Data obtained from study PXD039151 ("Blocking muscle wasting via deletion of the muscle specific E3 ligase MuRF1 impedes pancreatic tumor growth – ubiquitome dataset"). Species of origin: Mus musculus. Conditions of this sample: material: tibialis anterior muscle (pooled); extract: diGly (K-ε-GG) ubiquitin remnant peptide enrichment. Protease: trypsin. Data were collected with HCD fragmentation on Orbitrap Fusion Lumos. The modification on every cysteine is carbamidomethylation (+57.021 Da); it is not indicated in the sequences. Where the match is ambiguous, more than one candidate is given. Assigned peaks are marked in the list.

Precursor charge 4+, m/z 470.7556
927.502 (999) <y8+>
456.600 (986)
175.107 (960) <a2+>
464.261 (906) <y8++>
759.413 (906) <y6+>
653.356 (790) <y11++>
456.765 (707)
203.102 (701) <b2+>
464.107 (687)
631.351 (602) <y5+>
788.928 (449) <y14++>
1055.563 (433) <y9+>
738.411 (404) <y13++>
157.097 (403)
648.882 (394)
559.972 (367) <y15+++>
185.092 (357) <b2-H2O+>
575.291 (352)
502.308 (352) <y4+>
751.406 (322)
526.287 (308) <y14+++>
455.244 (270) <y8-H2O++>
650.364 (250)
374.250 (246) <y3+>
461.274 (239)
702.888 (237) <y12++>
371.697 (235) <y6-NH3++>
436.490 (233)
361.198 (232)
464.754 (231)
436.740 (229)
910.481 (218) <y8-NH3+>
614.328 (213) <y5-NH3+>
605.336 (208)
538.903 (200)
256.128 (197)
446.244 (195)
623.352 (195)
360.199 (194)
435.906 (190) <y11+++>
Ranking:
1) TTTTAVHIQPAQEQARK	near certain
PTMs: none | Calculated mass: 1878.9912 Da | Error: +1.1 ppm | Intensity explained: 61% | Backbone bonds with an ion: 11 of 16 | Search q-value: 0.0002 | Organism: Mus musculus | Measured neutral mass: 1878.993 Da